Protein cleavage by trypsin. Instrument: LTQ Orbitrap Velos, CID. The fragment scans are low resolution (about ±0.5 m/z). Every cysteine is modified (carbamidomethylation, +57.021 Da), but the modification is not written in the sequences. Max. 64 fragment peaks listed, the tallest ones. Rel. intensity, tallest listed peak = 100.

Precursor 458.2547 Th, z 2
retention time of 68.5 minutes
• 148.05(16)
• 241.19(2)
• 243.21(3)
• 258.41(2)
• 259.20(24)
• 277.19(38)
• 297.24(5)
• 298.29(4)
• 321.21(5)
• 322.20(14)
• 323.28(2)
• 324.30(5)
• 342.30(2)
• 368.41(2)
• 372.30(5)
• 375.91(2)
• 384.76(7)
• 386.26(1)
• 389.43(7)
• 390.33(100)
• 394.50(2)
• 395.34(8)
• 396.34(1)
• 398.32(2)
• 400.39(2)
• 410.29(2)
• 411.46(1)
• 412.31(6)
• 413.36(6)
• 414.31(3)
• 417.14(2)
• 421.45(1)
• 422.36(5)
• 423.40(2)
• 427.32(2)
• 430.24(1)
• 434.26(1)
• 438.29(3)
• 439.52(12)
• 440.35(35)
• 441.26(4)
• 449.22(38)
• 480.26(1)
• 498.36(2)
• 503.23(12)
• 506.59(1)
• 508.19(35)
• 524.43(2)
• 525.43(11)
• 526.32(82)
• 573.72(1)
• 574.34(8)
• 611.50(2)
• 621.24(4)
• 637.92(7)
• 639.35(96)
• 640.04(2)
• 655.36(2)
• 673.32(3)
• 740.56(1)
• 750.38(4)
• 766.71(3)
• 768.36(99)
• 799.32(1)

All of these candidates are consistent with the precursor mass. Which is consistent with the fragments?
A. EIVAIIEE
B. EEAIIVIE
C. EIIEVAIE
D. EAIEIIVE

Answer: A

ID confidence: secure
Matched peaks: 148.05 = y(1), 243.21 = b(2), 259.20 = y(2)-H2O, 277.19 = y(2), 324.30 = b(3)-H2O, 372.30 = y(3)-H2O, 390.33 = y(3), 395.34 = b(4)-H2O, 396.34 = b(4)-H2O isotope, 413.36 = b(4), 449.22 = prec-H2O++, 498.36 = a(5), 503.23 = y(4), 526.32 = b(5), 574.34 = y(5), 639.35 = b(6), 673.32 = y(6), 750.38 = b(7)-H2O, 768.36 = b(7)